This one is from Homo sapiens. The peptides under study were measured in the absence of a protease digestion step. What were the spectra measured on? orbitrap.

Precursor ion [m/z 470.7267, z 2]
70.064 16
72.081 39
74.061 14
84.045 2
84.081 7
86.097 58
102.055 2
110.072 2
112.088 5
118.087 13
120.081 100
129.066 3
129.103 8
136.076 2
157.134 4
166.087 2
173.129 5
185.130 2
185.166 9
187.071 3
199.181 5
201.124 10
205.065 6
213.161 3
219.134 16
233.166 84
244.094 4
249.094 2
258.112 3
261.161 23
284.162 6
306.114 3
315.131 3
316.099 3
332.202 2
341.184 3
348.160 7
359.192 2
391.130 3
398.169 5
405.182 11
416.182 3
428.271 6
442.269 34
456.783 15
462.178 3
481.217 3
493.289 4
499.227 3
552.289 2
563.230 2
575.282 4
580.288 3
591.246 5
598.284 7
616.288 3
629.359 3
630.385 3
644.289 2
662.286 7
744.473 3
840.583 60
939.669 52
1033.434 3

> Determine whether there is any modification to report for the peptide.
Yes, this peptide carries oxidation on M7.

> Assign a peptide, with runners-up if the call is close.
FLAGEGM(+15.99)TV, 99%

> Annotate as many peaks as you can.
y1 118.087; y2 219.134; b2 261.161; b3 332.202; b6 575.282; y2-H2O 201.124; y3-H2O 348.160; y4-CH4SO 359.192; y4-H2O 405.182; y6-H2O 591.246; y7-H2O 662.286; a2 233.166; internal AG 129.066; internal LA-CO 157.134; internal LA 185.130; internal GE 187.071; internal GM(+15.99) 205.065; internal GEG 244.094; internal M(+15.99)T 249.094; internal AGE 258.112; internal GM(+15.99)T 306.114; internal AGEG 315.131; internal GEGM(+15.99) 391.130; immonium V 72.081; immonium T 74.061; immonium E-H2O 84.045; immonium L/I 86.097; immonium E 102.055; immonium F 120.081

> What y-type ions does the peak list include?
y1 and y2.

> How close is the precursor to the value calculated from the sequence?
Calc. m/z 470.7259, error +1.8 ppm.